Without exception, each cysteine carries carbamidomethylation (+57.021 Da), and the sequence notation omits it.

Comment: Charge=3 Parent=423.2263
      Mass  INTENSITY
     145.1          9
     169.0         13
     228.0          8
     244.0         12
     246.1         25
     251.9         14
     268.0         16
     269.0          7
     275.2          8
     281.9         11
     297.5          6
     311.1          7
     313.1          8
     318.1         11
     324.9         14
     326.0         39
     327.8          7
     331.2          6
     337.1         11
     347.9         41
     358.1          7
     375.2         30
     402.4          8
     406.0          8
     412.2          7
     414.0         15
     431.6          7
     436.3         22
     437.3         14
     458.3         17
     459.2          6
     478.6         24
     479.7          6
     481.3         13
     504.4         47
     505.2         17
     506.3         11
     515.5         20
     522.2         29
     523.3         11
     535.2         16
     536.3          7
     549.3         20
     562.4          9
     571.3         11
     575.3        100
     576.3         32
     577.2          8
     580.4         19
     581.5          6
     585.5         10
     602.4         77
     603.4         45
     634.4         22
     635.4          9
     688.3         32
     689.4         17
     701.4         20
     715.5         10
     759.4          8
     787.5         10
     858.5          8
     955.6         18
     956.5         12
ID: GSPAPAVLAEEAR (prob. 99%)
Modified residues: none
Elemental formula: C54H90N16O19
Calculated monoisotopic mass: 1266.6568 Da
Matched intensity: 40%
Bonds covered: 9 of 12
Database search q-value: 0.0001
Residues the ladder does not order: G1-S2, P3-A4, A12-R13
Peak identities: 575.3 = y5; 504.4 = y4; 688.3 = y6; 576.3 = y5 13C; 375.2 = y3; 246.1 = y2; 478.6 = y9^2; 580.4 = b7; 955.6 = y9; 505.2 = y4 13C; 689.4 = y6 13C; 481.3 = b6; 956.5 = y9 13C; 787.5 = y7; 562.4 = y11^2; 145.1 = b2; 858.5 = y8; 313.1 = b4; 358.1 = y3-NH3; 581.5 = b7 13C

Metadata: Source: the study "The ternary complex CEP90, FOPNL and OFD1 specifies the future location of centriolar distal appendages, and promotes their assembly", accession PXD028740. Sampled organism(s): Homo sapiens. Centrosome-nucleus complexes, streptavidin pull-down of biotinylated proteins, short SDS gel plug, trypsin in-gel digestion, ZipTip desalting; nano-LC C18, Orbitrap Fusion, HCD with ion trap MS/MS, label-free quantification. The sample: strain: HEK293 Flp-In T-REx; material: centrosome-nucleus complexes; extract: streptavidin pull-down (BioID). The sample was digested using trypsin. How were the spectra acquired? On Orbitrap Fusion, using CID. Fragment tolerance: 0.5 m/z.